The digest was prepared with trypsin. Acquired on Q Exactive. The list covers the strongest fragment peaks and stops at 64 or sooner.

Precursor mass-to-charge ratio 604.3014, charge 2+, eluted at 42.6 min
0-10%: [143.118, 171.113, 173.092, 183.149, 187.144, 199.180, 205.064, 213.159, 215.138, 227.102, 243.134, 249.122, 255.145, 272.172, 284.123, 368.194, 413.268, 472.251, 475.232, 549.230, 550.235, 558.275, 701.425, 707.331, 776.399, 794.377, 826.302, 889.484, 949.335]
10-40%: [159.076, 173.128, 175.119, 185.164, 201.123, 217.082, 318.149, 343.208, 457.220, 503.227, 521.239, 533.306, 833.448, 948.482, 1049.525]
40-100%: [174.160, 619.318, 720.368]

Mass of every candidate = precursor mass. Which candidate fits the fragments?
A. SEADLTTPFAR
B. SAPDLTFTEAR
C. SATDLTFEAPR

The peptide is SATDLTFEAPR (C). Count of matched b and y ions: 2 for A, 3 for B and 10 for C.

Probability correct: 99%
Annotation:
720.37,y6
619.32,y5
175.12,y1
833.45,y7
159.08,b2
343.21,y3
217.08,internal-TD
948.48,y8
1049.53,y9
472.25,y4
173.09,internal-AT
272.17,y2
249.12,internal-TF
215.14,internal-LT
187.14,internal-LT-CO
255.15,y2-NH3